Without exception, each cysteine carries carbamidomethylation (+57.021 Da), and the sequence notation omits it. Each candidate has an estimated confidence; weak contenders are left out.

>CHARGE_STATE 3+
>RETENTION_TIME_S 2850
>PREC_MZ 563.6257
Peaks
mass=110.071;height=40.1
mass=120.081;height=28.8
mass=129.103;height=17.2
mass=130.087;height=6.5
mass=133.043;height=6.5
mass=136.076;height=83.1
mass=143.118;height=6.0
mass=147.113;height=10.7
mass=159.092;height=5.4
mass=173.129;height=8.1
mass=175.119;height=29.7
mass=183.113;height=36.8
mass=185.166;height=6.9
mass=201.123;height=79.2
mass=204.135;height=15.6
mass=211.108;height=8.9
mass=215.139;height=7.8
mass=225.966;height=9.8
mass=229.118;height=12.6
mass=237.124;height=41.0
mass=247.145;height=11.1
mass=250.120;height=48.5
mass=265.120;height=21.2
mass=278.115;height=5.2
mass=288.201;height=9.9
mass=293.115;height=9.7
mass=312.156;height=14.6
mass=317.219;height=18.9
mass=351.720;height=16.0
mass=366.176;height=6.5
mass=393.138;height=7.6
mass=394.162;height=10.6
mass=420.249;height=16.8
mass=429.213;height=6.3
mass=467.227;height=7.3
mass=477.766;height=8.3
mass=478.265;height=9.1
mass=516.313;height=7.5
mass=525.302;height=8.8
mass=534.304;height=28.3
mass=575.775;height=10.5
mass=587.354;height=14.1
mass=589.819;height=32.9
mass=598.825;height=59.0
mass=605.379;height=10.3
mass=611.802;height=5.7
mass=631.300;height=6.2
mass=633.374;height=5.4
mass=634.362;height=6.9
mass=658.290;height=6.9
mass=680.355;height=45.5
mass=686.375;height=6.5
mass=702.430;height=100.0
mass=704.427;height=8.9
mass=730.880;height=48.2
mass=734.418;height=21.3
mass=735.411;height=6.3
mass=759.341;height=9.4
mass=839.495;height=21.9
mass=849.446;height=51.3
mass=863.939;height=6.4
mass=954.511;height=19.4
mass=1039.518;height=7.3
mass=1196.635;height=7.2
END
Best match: EVTYELDHPGFIIR
Confidence: confident, 99%
Monoisotopic mass: 1687.8570 Da
Mass error: -1.0 ppm
Cleavages seen: 10 of 13
Residues whose order the peaks leave open: E1-V2, G10-I12
Fragment annotation: imm(H) = 110.071, imm(F) = 120.081, imm(Y) = 136.076, y1+ = 175.119, a2+ = 201.123, b2-H2O+ = 211.108, b2+ = 229.118, internal TY-CO = 237.124, internal TY = 265.120, y2+ = 288.201, internal YE = 293.115, b3-H2O+ = 312.156, y6++ = 351.720, internal LDH = 366.176, internal TYE = 394.162, y7++ = 420.249, y8++ = 477.766, y8++ isotope = 478.265, y9-H2O++ = 525.302, y9++ = 534.304, y10-H2O++ = 589.819, y10++ = 598.825, y5+ = 605.379, y11++ = 680.355, y6+ = 702.430, y12++ = 730.880, y7+ = 839.495, y8+ = 954.511, y10+ = 1196.635

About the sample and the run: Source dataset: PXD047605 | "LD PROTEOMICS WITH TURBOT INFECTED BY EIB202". Sample source (organism): Scophthalmus maximus. Recorded for this sample: material: liver lipid droplets; time: 48 hours post-injection; treatment: PBS injection (control). The digesting enzyme was trypsin. Measured on Q Exactive HF (HCD).